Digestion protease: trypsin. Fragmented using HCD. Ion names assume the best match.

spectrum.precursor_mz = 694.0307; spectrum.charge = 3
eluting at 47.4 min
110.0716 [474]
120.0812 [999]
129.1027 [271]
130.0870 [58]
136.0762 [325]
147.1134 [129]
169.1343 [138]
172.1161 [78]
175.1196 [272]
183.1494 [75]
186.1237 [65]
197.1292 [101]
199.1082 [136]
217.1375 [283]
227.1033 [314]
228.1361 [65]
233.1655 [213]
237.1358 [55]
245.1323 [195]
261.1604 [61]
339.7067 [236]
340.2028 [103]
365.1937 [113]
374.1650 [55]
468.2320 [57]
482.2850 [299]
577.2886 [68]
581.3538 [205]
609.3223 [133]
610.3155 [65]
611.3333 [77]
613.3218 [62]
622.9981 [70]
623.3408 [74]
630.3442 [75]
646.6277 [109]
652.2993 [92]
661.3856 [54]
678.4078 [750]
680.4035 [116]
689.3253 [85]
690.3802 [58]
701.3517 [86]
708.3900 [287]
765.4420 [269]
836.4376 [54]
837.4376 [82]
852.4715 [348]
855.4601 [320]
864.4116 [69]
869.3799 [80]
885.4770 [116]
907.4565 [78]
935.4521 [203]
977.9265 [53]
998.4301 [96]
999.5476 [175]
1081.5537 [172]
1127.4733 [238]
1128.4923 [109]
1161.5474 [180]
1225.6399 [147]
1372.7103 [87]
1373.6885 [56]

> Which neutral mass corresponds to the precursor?
By the relation M = (m/z − 1.00728) × 3, M is 2079.070 Da.

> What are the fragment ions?
- y1 +R, 175.12
- y4 +GHL, 482.29
- y5 +V, 581.35
- y6 +P, 678.41
- y6++, 339.71
- y7 +S, 765.44
- y8 +S, 852.47
- y9 +F, 999.55
- y11 +PE, 1225.64
- y11++, 613.32
- y12 +F, 1372.71
- b2 +ML, 245.13
- b5 +VQH, 609.32
- b6 +V, 708.39
- b7 +F, 855.46
- b9 +PE, 1081.55
- y6-NH3, 661.39
- b6-H2O, 690.38
- a2, 217.14
- internal-PV-CO, 169.13
- internal-PV, 197.13
- internal-PE-CO, 199.11
- internal-PE, 227.10
- internal-VQ, 228.14
- internal-HV, 237.14
- internal-VQH, 365.19
- H immonium, 110.07
- F immonium, 120.08

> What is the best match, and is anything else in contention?
MLVQHVFPEFSSPVGHLR
Match probability: 99%

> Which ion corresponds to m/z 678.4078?
What appears at m/z 678.4078 is y6, namely the last 6 residues (PVGHLR), charge 1+.

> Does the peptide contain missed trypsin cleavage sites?
Missed sites: 0.

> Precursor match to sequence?
Calculated m/z 694.0314 implies an error of -1.0 ppm.